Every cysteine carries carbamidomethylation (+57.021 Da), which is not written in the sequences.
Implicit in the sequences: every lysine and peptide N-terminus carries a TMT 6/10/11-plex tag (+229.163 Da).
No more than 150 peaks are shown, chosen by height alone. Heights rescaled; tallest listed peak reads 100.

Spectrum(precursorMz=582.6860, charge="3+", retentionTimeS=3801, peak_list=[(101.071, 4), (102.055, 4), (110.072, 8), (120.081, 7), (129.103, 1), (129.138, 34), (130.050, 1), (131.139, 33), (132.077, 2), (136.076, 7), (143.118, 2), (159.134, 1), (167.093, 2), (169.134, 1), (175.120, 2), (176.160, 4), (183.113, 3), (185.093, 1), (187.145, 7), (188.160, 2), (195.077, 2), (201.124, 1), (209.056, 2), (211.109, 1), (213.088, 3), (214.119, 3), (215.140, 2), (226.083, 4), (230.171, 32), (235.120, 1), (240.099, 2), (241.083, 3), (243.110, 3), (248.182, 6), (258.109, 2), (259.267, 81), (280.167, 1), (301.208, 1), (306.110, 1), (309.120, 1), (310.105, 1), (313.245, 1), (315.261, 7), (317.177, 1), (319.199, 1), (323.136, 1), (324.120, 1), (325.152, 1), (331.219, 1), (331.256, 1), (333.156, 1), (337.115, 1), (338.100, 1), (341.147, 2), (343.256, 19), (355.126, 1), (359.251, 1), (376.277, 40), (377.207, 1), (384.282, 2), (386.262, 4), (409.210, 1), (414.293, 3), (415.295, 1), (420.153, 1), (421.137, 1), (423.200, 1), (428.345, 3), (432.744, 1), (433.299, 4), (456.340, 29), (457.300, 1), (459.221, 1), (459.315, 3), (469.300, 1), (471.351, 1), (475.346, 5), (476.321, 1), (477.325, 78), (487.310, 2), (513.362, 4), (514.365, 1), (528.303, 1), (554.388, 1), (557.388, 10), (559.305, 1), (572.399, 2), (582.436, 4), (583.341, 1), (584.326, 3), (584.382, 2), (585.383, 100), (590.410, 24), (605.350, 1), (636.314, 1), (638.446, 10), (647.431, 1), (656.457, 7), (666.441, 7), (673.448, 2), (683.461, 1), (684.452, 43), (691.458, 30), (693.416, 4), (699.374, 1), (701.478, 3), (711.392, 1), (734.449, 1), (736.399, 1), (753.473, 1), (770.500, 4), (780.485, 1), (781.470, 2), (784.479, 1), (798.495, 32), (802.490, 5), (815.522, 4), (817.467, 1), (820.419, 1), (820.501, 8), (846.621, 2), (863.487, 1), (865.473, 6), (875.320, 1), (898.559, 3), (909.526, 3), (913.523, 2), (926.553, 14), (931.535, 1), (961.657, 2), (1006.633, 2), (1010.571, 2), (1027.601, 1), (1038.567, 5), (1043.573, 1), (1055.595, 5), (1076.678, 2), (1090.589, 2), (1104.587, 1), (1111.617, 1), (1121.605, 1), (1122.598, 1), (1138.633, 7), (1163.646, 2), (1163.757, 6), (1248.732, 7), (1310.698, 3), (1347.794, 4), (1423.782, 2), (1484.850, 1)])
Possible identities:
1. LLEVNQETITK: 99%
Molecular formula: C72[13C]8H138N16[15N]2O24; Theoretical neutral mass: 1745.0340 Da; Precursor error: +1.2 ppm; Bonds covered: 10 of 10; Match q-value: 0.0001; Source protein: UPF0637 protein YktB (yktB, Q45498); Neutral mass: 1745.036 Da; Residues the ladder does not order: none
What each peak is:
immonium Q: 101.071
immonium E: 102.055
reporter: 129.138
reporter: 131.139
int. TI-CO: 187.145
int. VN: 214.119
int. TI: 215.140
tag ion: 230.171
int. QE-H2O: 240.099
int. NQ: 243.110
int. QE: 258.109
a(1)+: 315.261
b(1)+: 343.256
y(1)-NH3+: 359.251
y(1)+: 376.277
a(2)+: 428.345
b(2)+: 456.340
y(2)-H2O+: 459.315
y(2)+: 477.325
a(3)+: 557.388
y(3)-H2O+: 572.399
b(3)+: 585.383
y(3)+: 590.410
a(4)+: 656.457
b(4)-H2O+: 666.441
y(4)-H2O+: 673.448
b(4)+: 684.452
y(4)+: 691.458
a(5)+: 770.500
b(5)-H2O+: 780.485
b(5)-NH3+: 781.470
b(5)+: 798.495
y(5)-H2O+: 802.490
y(5)+: 820.501
a(6)+: 898.559
b(6)-NH3+: 909.526
b(6)+: 926.553
y(6)-NH3+: 931.535
a(7)+: 1027.601
b(7)-NH3+: 1038.567
b(7)+: 1055.595
b(8)-H2O+: 1138.633
Probable second peptide in the scan: M(ox)VGNYQM(ox)LLNHVGDDDLKK (5+), giving y(3)+ 846.621, y(5)+ 1076.678, y(7)+ 1248.732, y(8)+ 1347.794, y(9)+ 1484.850

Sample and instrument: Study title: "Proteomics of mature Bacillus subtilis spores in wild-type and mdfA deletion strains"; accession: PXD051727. Species sampled: Bacillus subtilis PY79. Recorded for this sample: strain: PY79; material: mature spores; extract: high pH reversed-phase peptide fraction; fraction: 4. Proteins were subjected to digestion with trypsin. Instrument of acquisition: Orbitrap Fusion.